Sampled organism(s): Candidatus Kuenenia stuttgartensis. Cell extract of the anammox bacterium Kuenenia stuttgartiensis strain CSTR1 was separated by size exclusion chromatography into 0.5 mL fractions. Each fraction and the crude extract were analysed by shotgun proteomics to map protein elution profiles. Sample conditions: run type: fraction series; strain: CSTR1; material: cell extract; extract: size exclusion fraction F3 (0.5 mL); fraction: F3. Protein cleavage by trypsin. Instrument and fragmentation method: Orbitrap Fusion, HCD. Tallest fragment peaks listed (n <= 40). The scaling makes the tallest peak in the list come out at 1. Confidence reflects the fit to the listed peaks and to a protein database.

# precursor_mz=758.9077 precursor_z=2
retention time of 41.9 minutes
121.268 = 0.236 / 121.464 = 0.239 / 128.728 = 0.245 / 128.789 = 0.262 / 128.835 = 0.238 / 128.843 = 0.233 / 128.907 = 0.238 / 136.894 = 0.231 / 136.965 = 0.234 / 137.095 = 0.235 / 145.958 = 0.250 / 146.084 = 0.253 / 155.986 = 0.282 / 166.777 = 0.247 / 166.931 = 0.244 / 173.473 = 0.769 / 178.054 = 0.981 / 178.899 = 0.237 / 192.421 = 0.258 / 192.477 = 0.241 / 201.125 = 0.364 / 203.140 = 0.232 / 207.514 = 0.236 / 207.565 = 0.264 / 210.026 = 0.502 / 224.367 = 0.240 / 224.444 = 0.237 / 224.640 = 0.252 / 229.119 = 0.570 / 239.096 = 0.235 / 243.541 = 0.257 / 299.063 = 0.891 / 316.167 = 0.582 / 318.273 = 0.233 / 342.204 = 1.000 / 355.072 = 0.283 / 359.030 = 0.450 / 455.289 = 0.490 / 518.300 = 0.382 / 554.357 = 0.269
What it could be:
* DILLVADC[Carbamidomethyl]VPFALA: fairly high
PTMs: carbamidomethylation on C8
Molecular formula: C70H113N15O20S
Monoisotopic mass: 1515.8007 Da
Intensity explained: 28%
Bond coverage: 6 of 13
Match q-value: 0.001
Protein match: 4Fe-4S ferredoxin (KsCSTR_40350, Q1Q7P0)
Location: 51-64
Taxon: Kuenenia stuttgartiensis
Stretches of unproven order: D1-I2, A6-V9, P10-A12, L13-A14
Peak annotations:
b3: 342.20
internal-PFA: 316.17
b2: 229.12
b4: 455.29
y5: 518.30
a2: 201.13
b5: 554.36
y2: 203.14